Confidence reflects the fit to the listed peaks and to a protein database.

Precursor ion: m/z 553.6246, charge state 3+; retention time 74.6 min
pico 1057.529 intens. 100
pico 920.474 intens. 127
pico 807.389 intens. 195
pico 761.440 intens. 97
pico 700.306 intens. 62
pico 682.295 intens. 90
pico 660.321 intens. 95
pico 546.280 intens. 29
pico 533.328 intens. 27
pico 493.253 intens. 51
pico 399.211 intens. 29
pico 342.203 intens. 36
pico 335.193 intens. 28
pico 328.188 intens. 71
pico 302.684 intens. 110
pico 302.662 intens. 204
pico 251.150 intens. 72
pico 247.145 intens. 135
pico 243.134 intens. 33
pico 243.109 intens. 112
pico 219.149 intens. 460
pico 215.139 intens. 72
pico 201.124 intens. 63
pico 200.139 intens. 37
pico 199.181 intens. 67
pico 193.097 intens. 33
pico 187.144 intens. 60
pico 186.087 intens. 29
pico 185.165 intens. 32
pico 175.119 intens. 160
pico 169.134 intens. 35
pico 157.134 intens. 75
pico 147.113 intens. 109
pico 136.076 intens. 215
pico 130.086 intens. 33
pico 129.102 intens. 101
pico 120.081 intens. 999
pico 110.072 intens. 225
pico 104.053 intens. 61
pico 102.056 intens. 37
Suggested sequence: VFANGIHLFNFSHR
ID confidence: very strong, 99%
Alternative assignments: none
Monoisotopic mass: 1657.8477 Da | Error: +2.5 ppm | Share of listed intensity explained: 60% | Bond coverage: 8 of 13 | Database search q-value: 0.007 | Measured neutral mass: 1657.852 Da | Stretches of unproven order: V1-F2, A3-I6, S12-H13
Peak labels:
110.072,Imm-H
120.081,Imm-F
175.119,y1
186.087,AN internal
219.149,a2
243.109,ANG internal
247.145,b2
251.150,IH internal
399.211,y3
546.280,y4
660.321,y5
807.389,y6
920.474,y7
1057.529,y8

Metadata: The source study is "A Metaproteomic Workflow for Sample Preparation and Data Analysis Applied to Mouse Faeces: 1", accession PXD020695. Conditions of this sample: organism: mouse gut metagenome; material: faeces. The digest was prepared with trypsin. For these measurements the instrument was Q Exactive HF and fragmentation was done by HCD.